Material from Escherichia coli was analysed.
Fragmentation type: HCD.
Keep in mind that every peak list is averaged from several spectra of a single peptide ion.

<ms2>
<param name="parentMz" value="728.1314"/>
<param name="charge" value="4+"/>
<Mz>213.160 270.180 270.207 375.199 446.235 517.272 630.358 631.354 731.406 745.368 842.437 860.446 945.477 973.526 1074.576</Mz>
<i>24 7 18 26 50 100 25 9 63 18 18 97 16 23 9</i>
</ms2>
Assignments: y3 = 375.20, y4 = 446.24, y5 = 517.27, y6 = 630.36, y6 isotope = 631.35, y7 = 731.41, b6 = 745.37, y8-H2O = 842.44, y8 = 860.45, b8 = 945.48, y9 = 973.53, y10 = 1074.58
Peptide call: RMTVQELSKEGFSALASTIETLAAAER (prob. 0.90)
PTMs: none
Chemical formula: C124H209N35O43S
Monoisotopic mass: 2908.4964 Da
Matched intensity: 90%
Bond coverage: 10 of 26
Protein: Histidinol dehydrogenase (hisD, P06988)